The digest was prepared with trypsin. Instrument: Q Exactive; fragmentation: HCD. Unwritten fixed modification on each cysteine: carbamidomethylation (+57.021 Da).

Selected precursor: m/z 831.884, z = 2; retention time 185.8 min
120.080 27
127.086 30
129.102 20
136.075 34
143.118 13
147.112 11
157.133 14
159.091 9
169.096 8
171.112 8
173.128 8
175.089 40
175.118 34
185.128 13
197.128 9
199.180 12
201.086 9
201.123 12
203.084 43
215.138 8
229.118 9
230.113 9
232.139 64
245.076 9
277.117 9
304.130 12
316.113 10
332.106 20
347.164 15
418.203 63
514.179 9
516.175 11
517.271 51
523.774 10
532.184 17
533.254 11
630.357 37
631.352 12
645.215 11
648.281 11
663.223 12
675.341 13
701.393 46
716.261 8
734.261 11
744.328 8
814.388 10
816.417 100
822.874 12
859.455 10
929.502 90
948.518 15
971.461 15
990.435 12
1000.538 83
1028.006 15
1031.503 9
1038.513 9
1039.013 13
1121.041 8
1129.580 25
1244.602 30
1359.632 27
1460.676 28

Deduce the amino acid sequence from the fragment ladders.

The precursor is at m/z 831.884, its charge is 2+, and its neutral mass is 1661.753 Da.

Beginning at water plus a proton (19.018), read the y ions from the C-terminus:
y1 175.118: +156.100 = R
y2 232.139: +57.021 = G
y3 347.164: +115.025 = D
y4 418.203: +71.039 = A
y5 517.271: +99.068 = V
y6 630.357: +113.086 = L/I
y7 701.393: +71.036 = A
y8 816.417: +115.024 = D
y9 929.502: +113.085 = L/I
y10 1000.538: +71.036 = A
y11 1129.580: +129.042 = E
y12 1244.602: +115.022 = D
y13 1359.632: +115.030 = D
y14 1460.676: +101.044 = T
MH+ exceeds the last y ion by 202.08, corresponding to a gap, perhaps A + M, or T + T

b series (read from the N-terminus; start 1.007, a proton):
b2 203.084: +202.077 = a gap, perhaps A + M, or D + S, or T + T
b3 304.130: +101.046 = T
b(n) 663.223: +359.093 = a gap of unknown composition
b(n) 734.261: +71.038 = A

The steps fix (202.077 Da)TDDEALDALVADGR, where a mass stands for residues that they leave open. Mass does not tell L from I, so L stands for either.

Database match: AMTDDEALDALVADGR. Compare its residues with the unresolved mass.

202.077: AM, 202.078 by calculation
Whole peptide: calculated 1661.757 Da, measured 1661.753.

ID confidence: 0.99
Annotation: 143.12 [internal-VA-CO], 157.13 [internal-AL-CO], 171.11 [internal-VA], 175.09 [a2], 175.12 [y1], 185.13 [internal-AL], 201.09 [internal-EA], 201.12 [internal-LD-CO], 203.08 [b2], 229.12 [internal-LD], 232.14 [y2], 245.08 [internal-DE], 304.13 [b3], 316.11 [internal-DEA], 332.11 [internal-TDD], 347.16 [y3], 418.20 [y4], 516.18 [b5-H2O], 517.27 [y5], 630.36 [y6], 645.22 [b6-H2O], 663.22 [b6], 701.39 [y7], 734.26 [b7], 816.42 [y8], 822.87 [p-H2O^2], 929.50 [y9], 1000.54 [y10], 1129.58 [y11], 1244.60 [y12], 1359.63 [y13], 1460.68 [y14]